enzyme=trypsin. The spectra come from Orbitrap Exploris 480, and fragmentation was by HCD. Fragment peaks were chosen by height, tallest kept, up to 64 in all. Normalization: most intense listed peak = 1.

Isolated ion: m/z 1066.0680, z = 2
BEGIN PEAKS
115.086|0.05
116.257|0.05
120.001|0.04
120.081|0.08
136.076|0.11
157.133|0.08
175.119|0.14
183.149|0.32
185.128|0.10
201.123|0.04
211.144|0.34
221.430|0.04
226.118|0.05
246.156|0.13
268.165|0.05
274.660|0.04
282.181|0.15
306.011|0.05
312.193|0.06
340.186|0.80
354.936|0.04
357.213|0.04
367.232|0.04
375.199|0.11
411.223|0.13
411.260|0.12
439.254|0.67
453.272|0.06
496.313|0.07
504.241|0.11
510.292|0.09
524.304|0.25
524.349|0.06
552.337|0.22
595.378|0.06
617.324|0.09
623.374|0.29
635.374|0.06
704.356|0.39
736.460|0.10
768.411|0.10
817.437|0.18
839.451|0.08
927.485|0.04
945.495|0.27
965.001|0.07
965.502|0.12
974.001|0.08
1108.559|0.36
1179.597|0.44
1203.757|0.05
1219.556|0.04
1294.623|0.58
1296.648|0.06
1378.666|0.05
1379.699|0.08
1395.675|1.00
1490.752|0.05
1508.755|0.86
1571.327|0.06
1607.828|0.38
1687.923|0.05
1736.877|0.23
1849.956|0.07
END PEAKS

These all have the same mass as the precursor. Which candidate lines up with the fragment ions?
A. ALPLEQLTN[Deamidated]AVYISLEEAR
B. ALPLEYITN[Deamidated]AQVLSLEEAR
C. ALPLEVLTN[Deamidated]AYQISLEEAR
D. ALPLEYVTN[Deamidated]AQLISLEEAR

It is C, ALPLEVLTN[Deamidated]AYQISLEEAR. Ion matches (b and y): 14 for A, 14 for B, 22 for C and 14 for D.

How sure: 99%
Assigned peaks: y12 = 1395.675 | y13 = 1508.755 | int(PLE) = 340.186 | int(PLEV) = 439.254 | y11 = 1294.623 | y10 = 1179.597 | y6 = 704.356 | y14 = 1607.828 | y9 = 1108.559 | int(LP) = 211.144 | int(LP-CO) = 183.149 | b6 = 623.374 | y8 = 945.495 | b5 = 524.304 | y15 = 1736.877 | int(PLEVL) = 552.337 | y7 = 817.437 | b3 = 282.181 | y1 = 175.119 | y2 = 246.156 | y17-NH3 2+ = 965.502 | imm Y = 136.076 | y3 = 375.199 | y4 = 504.241 | b7 = 736.460 | b2 = 185.128 | y5 = 617.324 | a2 = 157.133 | y17 2+ = 974.001 | a5 = 496.313 | y17-H2O 2+ = 965.001 | y16 = 1849.956 | int(LPLE) = 453.272 | a6 = 595.378 | y13-H2O = 1490.752 | int(IS) = 201.123 | y8-H2O = 927.485